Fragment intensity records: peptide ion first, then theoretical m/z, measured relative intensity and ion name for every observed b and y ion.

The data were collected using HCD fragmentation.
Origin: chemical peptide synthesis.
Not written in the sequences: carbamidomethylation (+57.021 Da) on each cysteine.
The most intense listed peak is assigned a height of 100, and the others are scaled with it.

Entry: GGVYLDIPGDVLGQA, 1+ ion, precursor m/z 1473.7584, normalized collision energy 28
756.389,100 y8+
718.377,9 b7+
869.473,8 y9+
1086.547,8 b11+
605.293,6 b6+
1384.711,5 b14+
490.266,4 b5+

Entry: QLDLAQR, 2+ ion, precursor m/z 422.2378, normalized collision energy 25
374.215,100 y3+
602.326,93 y5+
487.299,32 y4+
303.178,31 y2+
175.119,14 y1+
715.410,11 y6+
242.150,8 b2+
244.153,5 y4++
301.666,3 y5++
541.298,1 b5+
669.357,1 b6+
358.208,1 y6++

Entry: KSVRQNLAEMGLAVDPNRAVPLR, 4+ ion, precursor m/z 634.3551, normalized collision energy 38
461.783,100 y8++
175.119,42 y1+
288.203,27 y2+
689.402,25 y13++
604.349,14 y11++
754.922,12 y14++
819.443,11 y15++
1026.569,7 b9+
385.256,6 y3+
713.405,6 b6+
568.830,6 y10++
855.454,6 b16++
802.773,6 y22+++
413.748,5 b7++
449.267,5 b8++
660.891,4 y12++
570.310,4 y16+++
854.962,4 y16++
513.788,4 b9++
897.526,3 b8+
403.235,3 y11+++
826.489,3 b7+
773.762,3 y21+++
555.361,3 y5+
357.206,3 b6++
519.296,2 y9++
607.819,2 b11++

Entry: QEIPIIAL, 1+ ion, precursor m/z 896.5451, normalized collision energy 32
526.360,100 y5+
258.108,79 b2+
371.193,79 b3+
581.329,43 b5+
316.223,27 y3+
468.245,23 b4+
765.451,13 b7+
694.413,12 b6+
203.139,9 y2+

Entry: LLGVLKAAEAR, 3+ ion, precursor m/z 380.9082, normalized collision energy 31
517.273,100 y5+
645.368,55 y6+
246.156,34 y2+
457.775,32 y9++
758.452,27 y7+
446.236,23 y4+
323.188,19 y6++
379.730,14 y7++
514.317,14 y10++
175.119,11 y1+
227.175,8 b2+
375.199,5 y3+
429.264,3 y8++
284.197,2 b3+
383.265,2 b4+
914.542,1 y9+
857.520,1 y8+

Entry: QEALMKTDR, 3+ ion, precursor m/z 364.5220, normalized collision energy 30
391.194,100 y3+
519.289,83 y4+
175.119,73 y1+
650.329,66 y5+
325.668,32 y5++
417.729,21 y7++
382.210,21 y6++
260.148,17 y4++
290.146,13 y2+
763.413,7 y6+
329.146,6 b3+
442.230,5 b4+
482.250,2 y8++
401.710,2 b7++
834.450,2 y7+
258.108,1 b2+

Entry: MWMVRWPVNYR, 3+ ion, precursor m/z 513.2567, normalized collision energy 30
610.821,100 y9++
703.861,73 y10++
545.301,16 y8++
318.127,9 b2+
648.346,6 y5+
834.426,4 y6+
175.119,3 y1+
495.767,3 y7++
452.225,2 y3+
551.294,2 y4+
890.416,1 b6+
449.168,1 b3+

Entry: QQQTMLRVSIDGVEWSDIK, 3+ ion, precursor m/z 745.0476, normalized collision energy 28
648.335,100 y5+
886.443,72 b15++
886.456,72 b7+
989.009,28 y17++
924.980,23 y16++
260.197,23 y2+
777.378,22 y6+
933.468,20 y8+
1048.495,20 y9+
808.936,19 y14++
874.456,15 y15++
752.394,15 y13++
147.113,14 y1+
257.124,13 b2+
1072.557,5 b9+
462.256,4 y4+
1248.611,3 y11+
674.343,3 y12++
793.404,3 b14++